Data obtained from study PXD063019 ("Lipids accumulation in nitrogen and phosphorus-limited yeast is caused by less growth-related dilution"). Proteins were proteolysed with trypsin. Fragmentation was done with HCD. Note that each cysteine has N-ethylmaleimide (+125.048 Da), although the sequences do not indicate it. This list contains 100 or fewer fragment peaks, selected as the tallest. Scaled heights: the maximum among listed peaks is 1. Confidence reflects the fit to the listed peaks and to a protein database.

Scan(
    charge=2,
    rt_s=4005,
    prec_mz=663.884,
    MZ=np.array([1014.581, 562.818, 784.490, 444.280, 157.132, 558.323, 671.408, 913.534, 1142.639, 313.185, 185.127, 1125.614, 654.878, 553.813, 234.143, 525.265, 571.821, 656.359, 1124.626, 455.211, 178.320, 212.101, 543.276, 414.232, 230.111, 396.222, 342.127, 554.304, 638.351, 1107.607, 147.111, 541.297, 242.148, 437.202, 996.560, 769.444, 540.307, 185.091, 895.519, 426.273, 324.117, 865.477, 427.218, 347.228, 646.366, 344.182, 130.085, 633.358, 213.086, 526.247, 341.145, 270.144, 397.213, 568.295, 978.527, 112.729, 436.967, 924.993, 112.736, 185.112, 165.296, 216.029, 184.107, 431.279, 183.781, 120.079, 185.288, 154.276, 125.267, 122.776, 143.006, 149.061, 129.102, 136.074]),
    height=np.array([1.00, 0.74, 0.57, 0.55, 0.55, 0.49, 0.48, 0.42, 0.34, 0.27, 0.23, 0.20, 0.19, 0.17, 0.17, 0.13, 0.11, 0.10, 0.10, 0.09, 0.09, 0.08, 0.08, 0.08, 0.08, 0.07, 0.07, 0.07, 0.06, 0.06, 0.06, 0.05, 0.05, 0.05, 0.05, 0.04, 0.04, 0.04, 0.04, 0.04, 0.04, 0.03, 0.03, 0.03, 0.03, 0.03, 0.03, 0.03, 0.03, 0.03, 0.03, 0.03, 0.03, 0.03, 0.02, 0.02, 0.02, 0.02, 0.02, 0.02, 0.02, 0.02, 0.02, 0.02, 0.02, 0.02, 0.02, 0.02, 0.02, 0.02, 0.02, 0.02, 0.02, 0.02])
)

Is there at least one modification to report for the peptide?
None to report.

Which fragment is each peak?
147.111 y1 +K, 234.143 y2 +S, 347.228 y3 +L, 444.280 y4 +P, 558.323 y5 +N, 671.408 y6 +L, 784.490 y7 +L, 913.534 y8 +E, 1014.581 y9 +T, 1142.639 y10 +Q, 571.821 y10^2+, 185.127 b2 +AI, 313.185 b3 +Q, 414.232 b4 +T, 543.276 b5 +E, 656.359 b6 +L, 769.444 b7 +L, 129.102 y1-H2O, 130.085 y1-NH3, 426.273 y4-H2O, 541.297 y5-NH3, 895.519 y8-H2O, 1124.626 y10-H2O, 1125.614 y10-NH3, 562.818 y10-H2O^2+, 396.222 b4-H2O, 525.265 b5-H2O, 526.247 b5-NH3, 638.351 b6-H2O, 865.477 b8-H2O, 157.132 a2, 654.878 precursor-H2O^2+, 184.107 int NP-CO, 212.101 int NP, 230.111 int QT, 242.148 int IQ, 344.182 int TEL

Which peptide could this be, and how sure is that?
#1 AIQTELLNPLSK, 99%

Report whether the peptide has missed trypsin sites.
None were missed.

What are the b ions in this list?
b2, b3, b4, b5, b6 and b7.

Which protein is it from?
RHTO0S01e10836g1_1 (RHTO0S_01e10836g, A0A061AKZ3, Rhodotorula toruloides), residues 842 to 853 (shared; other genes: 2).